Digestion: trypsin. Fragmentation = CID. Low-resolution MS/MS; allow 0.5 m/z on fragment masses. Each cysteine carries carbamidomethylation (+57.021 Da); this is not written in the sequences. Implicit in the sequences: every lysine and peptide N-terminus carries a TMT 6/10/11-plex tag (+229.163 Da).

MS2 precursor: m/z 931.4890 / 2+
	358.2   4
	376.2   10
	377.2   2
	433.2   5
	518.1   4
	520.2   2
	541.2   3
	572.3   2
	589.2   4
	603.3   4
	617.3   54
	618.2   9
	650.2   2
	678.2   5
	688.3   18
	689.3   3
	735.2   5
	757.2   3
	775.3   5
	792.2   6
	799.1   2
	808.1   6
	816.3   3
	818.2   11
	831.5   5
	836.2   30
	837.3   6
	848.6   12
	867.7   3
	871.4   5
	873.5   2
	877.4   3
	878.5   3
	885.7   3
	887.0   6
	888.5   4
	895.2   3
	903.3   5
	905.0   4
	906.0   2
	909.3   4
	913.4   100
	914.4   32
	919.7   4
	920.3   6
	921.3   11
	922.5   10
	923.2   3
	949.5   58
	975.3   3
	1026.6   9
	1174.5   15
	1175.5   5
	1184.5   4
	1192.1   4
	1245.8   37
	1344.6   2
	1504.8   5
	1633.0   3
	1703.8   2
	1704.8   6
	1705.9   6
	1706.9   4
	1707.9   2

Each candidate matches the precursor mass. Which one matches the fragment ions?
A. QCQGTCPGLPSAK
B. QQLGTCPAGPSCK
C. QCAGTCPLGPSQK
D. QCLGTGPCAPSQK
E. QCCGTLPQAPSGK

E - QCCGTLPQAPSGK. For the b and y ions, the match counts are 5 for A, 7 for B, 8 for C, 8 for D and 19 for E.

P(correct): 99%
What each peak is:
mz,ion
376.2,y1
433.2,y2
520.2,y3
617.3,y4
688.3,y5
816.3,y6
913.4,y7
1026.6,y8
1184.5,y10
1344.6,y11
1504.8,y12
518.1,b2
678.2,b3
735.2,b4
836.2,b5
949.5,b6
1174.5,b8
1245.8,b9
818.2,b5-H2O
650.2,a3
921.3,a6
377.2,y1 13C
618.2,y4 13C
689.3,y5 13C
837.3,b5 13C
914.4,y7 13C
1175.5,b8 13C